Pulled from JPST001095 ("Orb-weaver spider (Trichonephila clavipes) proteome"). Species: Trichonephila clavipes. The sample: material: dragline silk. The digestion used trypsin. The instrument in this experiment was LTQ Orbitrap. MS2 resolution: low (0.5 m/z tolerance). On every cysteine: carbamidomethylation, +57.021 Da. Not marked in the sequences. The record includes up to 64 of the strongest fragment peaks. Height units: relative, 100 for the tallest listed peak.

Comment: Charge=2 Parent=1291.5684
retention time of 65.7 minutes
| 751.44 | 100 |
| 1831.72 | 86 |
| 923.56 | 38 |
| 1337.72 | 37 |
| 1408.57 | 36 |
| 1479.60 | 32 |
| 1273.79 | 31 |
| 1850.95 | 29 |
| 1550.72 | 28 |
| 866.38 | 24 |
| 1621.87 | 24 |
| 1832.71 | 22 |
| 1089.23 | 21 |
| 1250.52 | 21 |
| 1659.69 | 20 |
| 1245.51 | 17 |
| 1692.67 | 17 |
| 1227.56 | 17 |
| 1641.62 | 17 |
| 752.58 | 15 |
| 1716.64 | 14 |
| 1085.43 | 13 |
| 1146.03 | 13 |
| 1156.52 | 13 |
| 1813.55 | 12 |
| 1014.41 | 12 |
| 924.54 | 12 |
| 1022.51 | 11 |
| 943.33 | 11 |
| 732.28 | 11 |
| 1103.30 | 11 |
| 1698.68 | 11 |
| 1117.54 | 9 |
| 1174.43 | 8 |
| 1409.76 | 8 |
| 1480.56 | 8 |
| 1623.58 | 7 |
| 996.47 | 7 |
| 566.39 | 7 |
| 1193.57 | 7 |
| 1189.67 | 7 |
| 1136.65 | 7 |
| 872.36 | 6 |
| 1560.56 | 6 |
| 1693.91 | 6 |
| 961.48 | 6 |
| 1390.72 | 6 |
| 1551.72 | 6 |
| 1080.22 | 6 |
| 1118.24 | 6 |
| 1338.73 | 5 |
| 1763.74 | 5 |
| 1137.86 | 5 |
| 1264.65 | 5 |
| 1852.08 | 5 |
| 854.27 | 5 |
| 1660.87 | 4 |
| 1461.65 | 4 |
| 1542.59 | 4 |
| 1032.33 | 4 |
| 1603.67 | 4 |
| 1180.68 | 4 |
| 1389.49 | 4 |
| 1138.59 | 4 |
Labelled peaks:
566.39  y6
732.28  b9
751.44  y8
752.58  y8 iso1
866.38  y9
872.36  b11-H2O
923.56  y10
924.54  y10 iso1
943.33  b12-H2O
961.48  b12
1014.41  b13-H2O
1022.51  y11
1032.33  b13
1085.43  b14-H2O
1089.23  y26++
1103.30  b14
1117.54  y27++
1136.65  y12
1146.03  y28++
1156.52  b15-H2O
1174.43  b15
1180.68  y29-H2O++
1189.67  y29++
1193.57  y13
1227.56  b16-H2O
1245.51  b16
1250.52  y14
1337.72  y15
1338.73  y15 iso1
1389.49  b18
1390.72  y16-H2O
1408.57  y16
1409.76  y16 iso1
1461.65  y17-H2O
1479.60  y17
1480.56  y17 iso1
1542.59  b20-H2O
1550.72  y18
1551.72  y18 iso1
1560.56  b20
1603.67  y19-H2O
1621.87  y19
1641.62  b21-H2O
1659.69  b21
1660.87  b21 iso1
1692.67  y20
1698.68  b22-H2O
1716.64  b22
1763.74  y21
1813.55  b23-H2O
1831.72  b23
1832.71  b23 iso1
1850.95  y22
1852.08  y22 iso1
Best hit: FGSGGPGGDSAAAAAASGGNVGN[+0.9840]GQGGYGGR [very likely]
Formula: C104H156N36O42; Mass error: +1.7 ppm; Intensity explained: 92%; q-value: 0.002; Protein match: Major ampullate spidroin 1B variant 1 (MaSp1B1, A0A8X6WIH2); Residues: 628-658